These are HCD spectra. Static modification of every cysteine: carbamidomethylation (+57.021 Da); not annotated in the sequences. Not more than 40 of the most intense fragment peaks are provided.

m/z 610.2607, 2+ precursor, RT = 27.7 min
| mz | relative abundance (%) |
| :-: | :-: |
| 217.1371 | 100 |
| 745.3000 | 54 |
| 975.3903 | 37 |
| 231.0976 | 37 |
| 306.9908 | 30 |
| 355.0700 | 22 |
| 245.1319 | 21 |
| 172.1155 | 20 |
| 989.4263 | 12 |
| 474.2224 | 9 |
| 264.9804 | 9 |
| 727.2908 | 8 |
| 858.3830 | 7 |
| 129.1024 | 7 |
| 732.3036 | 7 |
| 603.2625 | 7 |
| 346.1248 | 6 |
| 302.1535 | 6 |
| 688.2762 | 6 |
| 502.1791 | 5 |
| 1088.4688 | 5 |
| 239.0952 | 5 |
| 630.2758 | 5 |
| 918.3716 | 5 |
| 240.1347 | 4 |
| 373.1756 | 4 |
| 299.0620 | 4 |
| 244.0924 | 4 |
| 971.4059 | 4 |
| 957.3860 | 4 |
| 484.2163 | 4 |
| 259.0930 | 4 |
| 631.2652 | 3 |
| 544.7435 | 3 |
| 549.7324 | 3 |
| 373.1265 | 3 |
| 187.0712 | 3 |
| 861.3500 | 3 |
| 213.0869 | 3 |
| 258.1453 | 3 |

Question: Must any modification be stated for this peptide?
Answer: No reportable modification.

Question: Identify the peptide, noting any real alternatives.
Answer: MLGGEEEKDPD
Probability correct: 99%

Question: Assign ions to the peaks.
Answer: 217.1371 = a2, 975.3903 = y9, 231.0976 = y2, 245.1319 = b2, 989.4263 = b9, 474.2224 = y4, 732.3036 = y6, 603.2625 = y5, 346.1248 = y3, 302.1535 = b3, 1088.4688 = y10, 918.3716 = y8, 240.1347 = int EK-H2O, 244.0924 = int GGE, 971.4059 = b9-H2O, 957.3860 = y9-H2O, 259.0930 = int EE, 544.7435 = y10 2+, 187.0712 = int GE, 861.3500 = y7, 213.0869 = y2-H2O, 258.1453 = int EK